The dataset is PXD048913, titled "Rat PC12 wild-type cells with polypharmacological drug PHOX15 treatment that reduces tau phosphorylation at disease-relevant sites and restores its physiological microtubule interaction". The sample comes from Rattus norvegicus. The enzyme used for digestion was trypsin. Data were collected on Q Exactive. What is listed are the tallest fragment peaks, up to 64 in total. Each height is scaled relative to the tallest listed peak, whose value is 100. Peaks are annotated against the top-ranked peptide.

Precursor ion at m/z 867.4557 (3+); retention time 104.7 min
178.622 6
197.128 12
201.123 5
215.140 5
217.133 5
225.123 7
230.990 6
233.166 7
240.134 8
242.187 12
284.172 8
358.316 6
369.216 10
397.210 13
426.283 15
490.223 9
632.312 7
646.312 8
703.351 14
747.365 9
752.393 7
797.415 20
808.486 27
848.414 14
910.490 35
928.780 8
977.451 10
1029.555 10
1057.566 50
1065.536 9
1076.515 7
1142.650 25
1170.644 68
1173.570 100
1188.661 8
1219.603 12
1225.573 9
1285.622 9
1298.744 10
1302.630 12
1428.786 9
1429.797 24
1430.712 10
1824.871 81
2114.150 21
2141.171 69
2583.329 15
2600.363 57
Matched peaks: 490.223 y4, 646.312 y6, 747.365 y7, 848.414 y8, 977.451 y9, 1076.515 y10, 1173.570 y11, 1302.630 y12, 1430.712 y13, 426.283 b3, 797.415 b7, 910.490 b8, 1057.566 b9, 1170.644 b10, 1298.744 b11, 242.187 a2, 1142.650 a10, 2600.363 p, 197.128 PV internal
Leading candidate: (+43.01)-ILRPGGC(+57.02)LFLKEPVETTGVNNDK
Probability correct: 0.85
Runners-up: none
Calculated mass: 2599.3428 Da; Explained intensity: 53%; Cleavages seen: 13 of 22; Protein's organism: Rattus norvegicus; Observed mass: 2599.345 Da; Stretches of unproven order: I1-R3, P4-C7, G18-V19, N20-K23